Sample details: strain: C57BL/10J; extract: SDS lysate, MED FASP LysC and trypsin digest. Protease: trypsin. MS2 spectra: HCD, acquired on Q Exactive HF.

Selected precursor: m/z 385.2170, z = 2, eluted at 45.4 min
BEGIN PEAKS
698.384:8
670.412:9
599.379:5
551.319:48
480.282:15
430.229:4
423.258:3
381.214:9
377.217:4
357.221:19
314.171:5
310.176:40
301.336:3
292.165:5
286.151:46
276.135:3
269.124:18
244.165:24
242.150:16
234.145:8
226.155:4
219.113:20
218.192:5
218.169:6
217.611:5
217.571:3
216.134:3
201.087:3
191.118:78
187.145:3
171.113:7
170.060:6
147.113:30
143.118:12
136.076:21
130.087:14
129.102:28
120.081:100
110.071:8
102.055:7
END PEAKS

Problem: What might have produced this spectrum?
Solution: AFAGIYK, probability 99%

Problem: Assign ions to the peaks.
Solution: 120.081 imm. F, 129.102 y1-H2O, 130.087 y1-NH3, 136.076 imm. Y, 143.118 int GI-CO, 147.113 y1, 171.113 int GI, 191.118 a2, 219.113 b2, 242.150 int AGI, 276.135 int FAG, 292.165 y2-H2O, 310.176 y2, 423.258 y3, 480.282 y4, 551.319 y5, 698.384 y6

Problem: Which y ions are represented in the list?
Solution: y1, y2, y3, y4, y5 and y6.

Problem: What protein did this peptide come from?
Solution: Transketolase (Tkt, P40142), residues 168 to 174 (other genes whose proteins hold it: 1).

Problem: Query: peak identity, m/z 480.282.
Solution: m/z 480.282 is assigned as y4, that is, the last 4 residues (GIYK), charge 1+.

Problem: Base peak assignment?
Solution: The annotation at m/z 120.081 is imm. F, which stands for the immonium ion of phenylalanine.